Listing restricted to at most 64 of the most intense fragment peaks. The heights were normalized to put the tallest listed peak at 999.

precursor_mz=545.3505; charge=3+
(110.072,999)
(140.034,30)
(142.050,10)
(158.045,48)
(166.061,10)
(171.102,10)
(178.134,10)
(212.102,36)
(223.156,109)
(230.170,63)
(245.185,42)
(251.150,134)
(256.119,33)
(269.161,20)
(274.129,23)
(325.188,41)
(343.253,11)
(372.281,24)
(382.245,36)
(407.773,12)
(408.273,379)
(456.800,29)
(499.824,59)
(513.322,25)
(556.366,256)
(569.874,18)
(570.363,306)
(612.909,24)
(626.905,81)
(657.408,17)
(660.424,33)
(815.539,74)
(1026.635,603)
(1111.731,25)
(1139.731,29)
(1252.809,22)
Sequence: [TMT6plex]-LK[TMT6plex]DPNIIHLL - 0.99
Modifications: a TMT 6/10/11-plex tag on the N-terminus and a TMT 6/10/11-plex tag on K2
Monoisotopic mass: 1633.0333 Da
Error: -2.2 ppm
Intensity explained: 81%
Bonds covered: 7 of 9
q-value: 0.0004
From protein: Discoidin domain-containing receptor 2 (DDR2, Q16832)
Residues: 632-641
Organism: Homo sapiens
Precursor neutral mass: 1633.030 Da
Order not fixed by the main ion series: K2-D3
Ions assigned:
(110.072,999) immonium H
(140.034,30) ?
(142.050,10) ?
(158.045,48) ?
(166.061,10) ?
(171.102,10) ?
(178.134,10) ?
(212.102,36) internal PN
(223.156,109) internal IH-28
(230.170,63) intact tag
(245.185,42) y2
(251.150,134) internal IH
(256.119,33) ?
(269.161,20) ?
(274.129,23) ?
(325.188,41) internal PNI
(343.253,11) b1
(372.281,24) ?
(382.245,36) y3
(407.773,12) ?
(408.273,379) b3^2
(456.800,29) b4^2
(499.824,59) ?
(513.322,25) ?
(556.366,256) ?
(569.874,18) ?
(570.363,306) b6^2
(612.909,24) ?
(626.905,81) b7^2
(657.408,17) ?
(660.424,33) ?
(815.539,74) b3
(1026.635,603) b5
(1111.731,25) ?
(1139.731,29) ?
(1252.809,22) b7

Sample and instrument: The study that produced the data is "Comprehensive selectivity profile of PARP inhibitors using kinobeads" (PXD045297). Sample organism: Homo sapiens. Recorded for this sample: material: lysate mix of HEK293, K-562, HepG2 cells and placenta; method: kinobeads pull-down, TMT labelled. Protease used: trypsin.